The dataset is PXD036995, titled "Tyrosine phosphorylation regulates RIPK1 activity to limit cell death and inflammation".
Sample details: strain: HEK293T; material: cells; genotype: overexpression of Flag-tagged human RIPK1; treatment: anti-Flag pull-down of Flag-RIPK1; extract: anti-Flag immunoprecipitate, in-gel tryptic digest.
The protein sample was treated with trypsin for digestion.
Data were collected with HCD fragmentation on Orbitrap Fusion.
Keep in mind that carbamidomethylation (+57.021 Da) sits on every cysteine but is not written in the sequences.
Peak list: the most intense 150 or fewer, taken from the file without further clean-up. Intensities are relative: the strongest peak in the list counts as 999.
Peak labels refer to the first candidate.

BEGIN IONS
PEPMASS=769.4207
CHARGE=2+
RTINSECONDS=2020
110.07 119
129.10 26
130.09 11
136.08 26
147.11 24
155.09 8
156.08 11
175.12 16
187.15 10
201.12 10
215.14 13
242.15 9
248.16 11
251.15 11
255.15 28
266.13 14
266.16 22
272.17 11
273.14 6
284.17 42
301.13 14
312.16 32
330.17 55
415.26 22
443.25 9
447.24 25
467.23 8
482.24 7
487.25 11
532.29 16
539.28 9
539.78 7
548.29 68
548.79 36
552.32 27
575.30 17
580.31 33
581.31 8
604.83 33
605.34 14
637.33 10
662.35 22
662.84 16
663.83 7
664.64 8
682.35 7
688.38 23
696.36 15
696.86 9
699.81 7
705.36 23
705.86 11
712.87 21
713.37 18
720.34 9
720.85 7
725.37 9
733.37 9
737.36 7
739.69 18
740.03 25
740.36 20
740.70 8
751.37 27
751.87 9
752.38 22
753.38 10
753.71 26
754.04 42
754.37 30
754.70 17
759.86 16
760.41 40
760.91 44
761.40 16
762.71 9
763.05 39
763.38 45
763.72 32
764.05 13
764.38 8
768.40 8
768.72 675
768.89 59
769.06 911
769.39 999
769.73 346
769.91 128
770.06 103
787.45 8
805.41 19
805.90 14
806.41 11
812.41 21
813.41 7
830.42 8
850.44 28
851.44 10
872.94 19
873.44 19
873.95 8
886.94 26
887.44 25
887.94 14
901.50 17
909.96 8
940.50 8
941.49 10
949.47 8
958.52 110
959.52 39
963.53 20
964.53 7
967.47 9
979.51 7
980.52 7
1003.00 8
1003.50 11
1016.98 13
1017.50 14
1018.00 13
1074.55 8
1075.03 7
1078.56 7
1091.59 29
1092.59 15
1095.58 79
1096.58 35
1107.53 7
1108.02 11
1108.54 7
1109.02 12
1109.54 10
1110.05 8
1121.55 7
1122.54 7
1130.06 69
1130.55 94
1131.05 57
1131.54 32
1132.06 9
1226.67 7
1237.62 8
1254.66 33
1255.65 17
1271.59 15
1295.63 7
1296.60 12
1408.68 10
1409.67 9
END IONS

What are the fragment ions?
110.07 H immonium, 129.10 y1-18, 130.09 y1-17, 136.08 Y immonium, 147.11 y1, 187.15 a2, 215.14 b2, 242.15 int(LQ), 251.15 int(IH), 266.16 y2-18, 273.14 int(YH-28), 284.17 y2, 301.13 int(YH), 312.16 b3-18, 330.17 b3, 415.26 a4, 443.25 b4, 447.24 y3, 467.23 int(TDIH), 548.29 y9^2+, 548.79 y9^2+ isotope, 552.32 a5, 575.30 y4, 580.31 b5, 581.31 b5 isotope, 604.83 y10^2+, 605.34 y10^2+ isotope, 637.33 b6, 662.35 y11^2+, 662.84 y11^2+ isotope, 688.38 y5, 696.36 b12^2+, 696.86 b12^2+ isotope, 712.87 y12^2+, 713.37 y12^2+ isotope, 733.37 b7-18, 751.37 b7, 752.38 b7 isotope, 753.38 b7 2nd isotope, 760.41 p-18^2+, 760.91 p-17^2+, 787.45 y6, 850.44 b8, 851.44 b8 isotope, 901.50 y7, 941.49 y8-17, 958.52 y8, 959.52 y8 isotope, 963.53 b9, 964.53 b9 isotope, 1074.55 b10-17, 1091.59 b10, 1092.59 b10 isotope, 1095.58 y9, 1096.58 y9 isotope, 1226.67 a11, 1237.62 b11-17, 1254.66 b11, 1255.65 b11 isotope

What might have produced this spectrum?
1) LTDIHGNVLQYHK - 0.90

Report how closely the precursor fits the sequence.
We calculate m/z 769.4097, so the error is +14.3 ppm.

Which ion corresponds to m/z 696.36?
m/z 696.36 is due to b12^2+, that is, the first 12 residues (LTDIHGNVLQYH), charge 2+.